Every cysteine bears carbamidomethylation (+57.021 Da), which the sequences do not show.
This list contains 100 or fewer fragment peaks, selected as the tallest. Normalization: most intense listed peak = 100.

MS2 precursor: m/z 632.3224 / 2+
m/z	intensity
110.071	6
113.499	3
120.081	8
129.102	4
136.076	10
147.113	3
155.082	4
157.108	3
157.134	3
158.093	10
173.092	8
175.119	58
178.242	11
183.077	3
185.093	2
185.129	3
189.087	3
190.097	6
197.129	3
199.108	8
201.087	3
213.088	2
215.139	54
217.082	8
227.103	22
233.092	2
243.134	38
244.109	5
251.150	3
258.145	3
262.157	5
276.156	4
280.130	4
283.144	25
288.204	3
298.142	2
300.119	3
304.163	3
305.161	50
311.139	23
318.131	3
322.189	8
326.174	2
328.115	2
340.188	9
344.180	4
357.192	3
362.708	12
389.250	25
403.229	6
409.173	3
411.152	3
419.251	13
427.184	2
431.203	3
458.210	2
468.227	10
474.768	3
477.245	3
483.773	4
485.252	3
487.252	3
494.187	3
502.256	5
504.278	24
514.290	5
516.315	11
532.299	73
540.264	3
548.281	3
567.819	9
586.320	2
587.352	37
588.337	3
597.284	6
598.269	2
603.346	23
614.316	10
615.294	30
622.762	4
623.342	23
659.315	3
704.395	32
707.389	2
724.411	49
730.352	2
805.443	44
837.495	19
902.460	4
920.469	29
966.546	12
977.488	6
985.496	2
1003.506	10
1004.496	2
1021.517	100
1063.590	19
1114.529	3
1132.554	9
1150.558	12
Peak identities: {"175.12": "y_1 +R", "288.20": "y_2 +L", "389.25": "y_3 +T", "504.28": "y_4 +D", "603.35": "y_5 +V", "704.40": "y_6 +T", "805.44": "y_7 +T", "403.23": "y_7^2+", "920.47": "y_8 +D", "1021.52": "y_9 +T", "1150.56": "y_10 +E", "243.13": "b_2 +LE", "344.18": "b_3 +T", "157.11": "y_1-18", "158.09": "y_1-17", "487.25": "y_4-17", "586.32": "y_5-17", "902.46": "y_8-18", "1003.51": "y_9-18", "1004.50": "y_9-17", "502.26": "y_9-18^2+", "1132.55": "y_10-18", "326.17": "b_3-18", "215.14": "a_2", "189.09": "TD-28 internal", "217.08": "TD internal", "300.12": "TDT-18 internal", "318.13": "TDT internal"}
Rank 1: LETDTTVDTLR
P(correct): 90%
PTMs: none
Elemental formula: C52H90N14O22
Precursor error: -4.1 ppm
Cleavages seen: 10 of 10
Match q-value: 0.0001
Order not fixed by the main ion series: none

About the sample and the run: The biological material was derived from Moorella thermoacetica ATCC 39073. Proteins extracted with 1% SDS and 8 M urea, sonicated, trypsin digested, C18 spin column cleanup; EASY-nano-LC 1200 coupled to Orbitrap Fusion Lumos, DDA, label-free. Experimental condition: strain: ATCC 39073. The proteins underwent trypsin digestion. Setup: Orbitrap Fusion Lumos, HCD.